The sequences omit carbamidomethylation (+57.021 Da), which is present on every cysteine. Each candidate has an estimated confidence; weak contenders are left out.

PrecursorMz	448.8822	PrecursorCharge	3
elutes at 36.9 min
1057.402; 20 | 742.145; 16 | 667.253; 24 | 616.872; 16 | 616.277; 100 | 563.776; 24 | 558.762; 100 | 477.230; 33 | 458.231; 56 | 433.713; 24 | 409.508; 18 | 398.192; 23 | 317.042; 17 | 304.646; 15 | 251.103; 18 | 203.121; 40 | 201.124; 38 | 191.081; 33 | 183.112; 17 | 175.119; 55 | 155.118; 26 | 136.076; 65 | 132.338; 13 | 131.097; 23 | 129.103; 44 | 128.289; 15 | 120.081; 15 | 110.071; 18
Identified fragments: Imm-H at 110.071, Imm-Y at 136.076, y1 at 175.119, a2 at 201.124, YS internal at 251.103, y6²⁺ at 398.192, y7²⁺ at 433.713, y8²⁺ at 477.230, y9²⁺ at 558.762, y10²⁺ at 616.277
Top candidate: IDYSAPHDRDR 0.99
PTMs: none; Elemental formula: C56H85N19O20; Calculated mass: 1343.6218 Da; Backbone bonds with an ion: 6 of 10; Neutral mass: 1343.625 Da; Order taken from the database: P6-D10

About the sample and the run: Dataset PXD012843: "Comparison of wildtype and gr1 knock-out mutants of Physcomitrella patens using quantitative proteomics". Species sampled: Physcomitrium patens. Recorded for this sample: material: protonema; treatment: low light; mixed genotypes: wild type background (plastid roGFP2 sensor line) and gr1 knockout. Enzyme: trypsin. Precursors were fragmented using HCD; instrument: Q Exactive.